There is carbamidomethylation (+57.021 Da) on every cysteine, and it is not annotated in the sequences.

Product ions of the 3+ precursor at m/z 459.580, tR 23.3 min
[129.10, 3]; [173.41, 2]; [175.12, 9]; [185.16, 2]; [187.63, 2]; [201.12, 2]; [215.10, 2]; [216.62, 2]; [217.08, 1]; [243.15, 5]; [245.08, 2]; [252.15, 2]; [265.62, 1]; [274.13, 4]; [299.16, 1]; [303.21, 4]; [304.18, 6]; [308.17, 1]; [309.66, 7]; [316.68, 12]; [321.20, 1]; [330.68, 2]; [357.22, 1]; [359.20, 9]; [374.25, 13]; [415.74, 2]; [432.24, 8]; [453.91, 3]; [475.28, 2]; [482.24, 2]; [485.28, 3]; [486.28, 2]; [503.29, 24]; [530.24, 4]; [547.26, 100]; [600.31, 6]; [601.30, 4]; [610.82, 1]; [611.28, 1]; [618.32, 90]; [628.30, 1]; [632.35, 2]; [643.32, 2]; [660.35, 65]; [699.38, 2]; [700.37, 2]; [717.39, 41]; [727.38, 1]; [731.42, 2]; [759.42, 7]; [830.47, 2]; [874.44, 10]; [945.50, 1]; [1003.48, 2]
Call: RFQDIVDEAKR
How sure: 0.99
Mods: none
Molecular formula: C59H97N19O19
Theoretical neutral mass: 1375.7208 Da
Intensity explained: 92%
Cleavages seen: 10 of 10
From protein: Baseplate J-like protein (FEAC_09190, A0A0D8FY67)
Protein's organism: Ferrimicrobium acidiphilum
Order not fixed by the main ion series: none
Annotated peaks: y1 175.12; y3^2 187.63; int(VD) 215.10; b3^2 216.62; int(DE-CO) 217.08; y4-H2O^2 243.15; int(DE) 245.08; y4^2 252.15; b4-NH3^2 265.62; b4^2 274.13; y2 303.21; b2 304.18; y5^2 309.66; b5^2 330.68; y3-NH3 357.22; y6^2 359.20; y3 374.25; y7^2 415.74; b3 432.24; precursor-NH3^3 453.91; y4-H2O 485.28; y4 503.29; b4-NH3 530.24; b4 547.26; y5-H2O 600.31; y10^2 610.82; y5 618.32; a5 632.35; b5-NH3 643.32; b5 660.35; y6-H2O 699.38; y6-NH3 700.37; y6 717.39; a6 731.42; b6 759.42; y7 830.47; b7 874.44; y8 945.50; b8 1003.48

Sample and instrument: The material is from Ferrimicrobium acidiphilum DSM 19497. Sample details: strain: DSM 19497; material: cells. Digestion protease: trypsin. Acquisition details: instrument Orbitrap Fusion, fragmentation HCD.